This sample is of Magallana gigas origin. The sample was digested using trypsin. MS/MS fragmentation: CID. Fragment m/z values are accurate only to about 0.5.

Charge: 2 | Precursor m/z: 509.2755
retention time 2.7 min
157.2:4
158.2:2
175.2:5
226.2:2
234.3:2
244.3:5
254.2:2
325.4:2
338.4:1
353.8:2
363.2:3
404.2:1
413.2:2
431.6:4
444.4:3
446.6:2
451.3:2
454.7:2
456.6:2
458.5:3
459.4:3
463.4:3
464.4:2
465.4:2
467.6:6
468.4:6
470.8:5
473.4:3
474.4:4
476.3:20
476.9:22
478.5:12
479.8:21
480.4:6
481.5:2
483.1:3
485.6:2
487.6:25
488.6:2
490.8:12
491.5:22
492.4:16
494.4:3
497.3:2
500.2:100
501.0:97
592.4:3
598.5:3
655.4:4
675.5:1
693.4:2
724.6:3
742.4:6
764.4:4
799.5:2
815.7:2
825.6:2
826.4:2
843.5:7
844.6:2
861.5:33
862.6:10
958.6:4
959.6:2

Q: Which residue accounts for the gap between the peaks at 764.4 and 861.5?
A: The spacing comes out at 97.1. That corresponds to proline (P), residue mass 97.1.

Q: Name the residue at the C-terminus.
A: Arginine, written R.

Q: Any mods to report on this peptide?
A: Modifications to report: none.

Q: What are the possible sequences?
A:
1. RPATATGSTR	99%

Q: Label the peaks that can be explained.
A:
- 500.2: prec-H2O++
- 861.5: y9
- 862.6: y9 isotope
- 480.4: b5-NH3
- 742.4: b8
- 175.2: y1
- 764.4: y8
- 157.2: y1-H2O
- 655.4: b7
- 598.5: b6
- 363.2: y3
- 592.4: y6
- 497.3: b5
- 693.4: y7
- 825.6: b9-H2O
- 481.5: b5-NH3 isotope

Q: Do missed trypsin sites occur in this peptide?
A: Missed cleavages: none.

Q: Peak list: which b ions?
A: b5, b6, b7 and b8.

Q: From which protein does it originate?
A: Microtubule-associated protein futsch (CGI_10019640, K1PNL0), residues 1186 to 1195; it is shared, with other genes numbering 2.

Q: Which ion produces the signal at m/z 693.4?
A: What appears at m/z 693.4 is y7, namely the last 7 residues (TATGSTR), charge 1+.